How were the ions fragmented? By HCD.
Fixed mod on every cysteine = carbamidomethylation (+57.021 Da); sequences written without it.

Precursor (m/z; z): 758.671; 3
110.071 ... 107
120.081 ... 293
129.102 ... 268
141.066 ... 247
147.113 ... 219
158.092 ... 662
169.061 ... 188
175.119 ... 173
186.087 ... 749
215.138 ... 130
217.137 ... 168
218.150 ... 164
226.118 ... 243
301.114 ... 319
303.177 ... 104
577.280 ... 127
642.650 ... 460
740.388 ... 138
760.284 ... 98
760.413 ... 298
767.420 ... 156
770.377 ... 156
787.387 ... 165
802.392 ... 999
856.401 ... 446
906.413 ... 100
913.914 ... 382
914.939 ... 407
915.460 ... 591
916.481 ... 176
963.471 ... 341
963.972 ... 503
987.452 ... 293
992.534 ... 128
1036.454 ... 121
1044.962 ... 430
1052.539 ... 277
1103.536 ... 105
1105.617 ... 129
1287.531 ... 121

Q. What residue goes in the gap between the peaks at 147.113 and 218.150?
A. Difference 71.037, in line with alanine (A) (residue mass 71.037).

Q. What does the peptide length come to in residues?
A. The peptide has 20 residues.

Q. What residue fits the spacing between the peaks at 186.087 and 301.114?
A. A residue mass of 115.027, that of aspartate (D), matches the observed gap of 115.027.

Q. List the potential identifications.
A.
1. NADFDGDEMNLHLPQTEEAK: very high, 99%

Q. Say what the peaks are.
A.
802.39 → y7
186.09 → b2
158.09 → a2
856.40 → y15++
1044.96 → y18++
913.91 → y16++
301.11 → b3
120.08 → F immonium
987.45 → y17++
1052.54 → y9
129.10 → y1-H2O
226.12 → int(PQ)
147.11 → y1
169.06 → b2-NH3
218.15 → y2
770.38 → y13++
577.28 → y5
1036.45 → y18-NH3++
110.07 → H immonium

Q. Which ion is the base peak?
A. The peak at m/z 802.392 comes from y7, that is, the last 7 residues (PQTEEAK), charge 1+.

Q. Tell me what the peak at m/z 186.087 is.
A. The peak at m/z 186.087 is the ion b2, which here means the first 2 residues (NA), charge 1+.

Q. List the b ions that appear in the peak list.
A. b2 and b3.

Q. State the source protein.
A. DNA-directed RNA polymerase III subunit RPC1 (POLR3A, O14802), residues 497 to 516.